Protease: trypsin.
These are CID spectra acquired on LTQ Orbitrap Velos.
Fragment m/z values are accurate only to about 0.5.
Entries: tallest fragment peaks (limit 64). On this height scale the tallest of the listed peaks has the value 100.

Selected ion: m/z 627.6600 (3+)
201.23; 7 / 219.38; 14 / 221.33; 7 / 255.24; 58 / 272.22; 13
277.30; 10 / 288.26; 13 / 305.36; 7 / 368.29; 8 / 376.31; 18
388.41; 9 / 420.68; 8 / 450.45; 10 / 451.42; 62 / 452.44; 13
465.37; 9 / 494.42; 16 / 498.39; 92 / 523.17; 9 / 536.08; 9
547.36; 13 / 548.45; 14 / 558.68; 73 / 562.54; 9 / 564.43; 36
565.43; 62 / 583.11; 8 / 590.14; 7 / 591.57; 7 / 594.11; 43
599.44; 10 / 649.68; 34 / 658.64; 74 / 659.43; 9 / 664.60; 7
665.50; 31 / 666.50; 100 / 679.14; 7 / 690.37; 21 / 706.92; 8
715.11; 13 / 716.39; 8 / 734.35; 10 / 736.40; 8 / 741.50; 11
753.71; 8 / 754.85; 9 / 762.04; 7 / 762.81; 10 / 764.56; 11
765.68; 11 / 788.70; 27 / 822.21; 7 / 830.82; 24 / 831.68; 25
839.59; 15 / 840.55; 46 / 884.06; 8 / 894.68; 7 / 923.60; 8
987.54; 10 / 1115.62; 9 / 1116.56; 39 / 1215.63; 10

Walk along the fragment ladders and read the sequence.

The precursor, m/z 627.6600 with charge state 3+, has neutral mass 1879.958 Da.

The y series goes from the C-terminus, and its starting value is water plus a proton (19.018):
y1 451.42: +432.40 = K(+304.21)
y2 565.43: +114.01 = N
y3 666.50: +101.07 = T
y4 765.68: +99.18 = V
y5 894.68: +129.00 = E
End of the y ladder to MH+: 986.29 = an unassigned stretch

b ions read from the N-terminal end; the starting point is a proton (1.007):
b1 465.37: +464.36 = C(+57.02) with the terminal +304.21
b3 741.50: +276.13 = a gap that may be E + F, or E + M(+15.99), or L/I + Y (this step gives no order)
b4 840.55: +99.05 = V
b5 987.54: +146.99 = tentatively F, or M(+15.99)
b6 1116.56: +129.02 = E
b7 1215.63: +99.07 = V
Subtract the last b ion from the whole peptide (MH+, less water): 647.32 = an unassigned stretch

Result: [iTRAQ8plex]-C[Carbamidomethyl][gap 276.13]V[gap 146.99]EVTNK[iTRAQ8plex], incomplete where a mass is shown.

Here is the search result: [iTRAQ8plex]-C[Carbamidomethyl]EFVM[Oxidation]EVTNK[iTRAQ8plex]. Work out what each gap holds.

The gap of 276.13 is EF, calculated 276.111.
The gap of 146.99 is M[Oxidation], calculated 147.035.
Total: 1879.963 Da calculated, 1879.958 Da from the precursor.

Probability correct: 99%
Ions assigned:
666.50: y3
658.64: b8²⁺
558.68: b6²⁺
451.42: y1
565.43: y2
840.55: b4
1116.56: b6
494.42: b5²⁺
548.45: y2-NH3
452.44: y1 iso1
547.36: y2-H2O
741.50: b3
765.68: y4
599.44: b7-H2O²⁺
987.54: b5
1215.63: b7
465.37: b1
706.92: b9-H2O²⁺
894.68: y5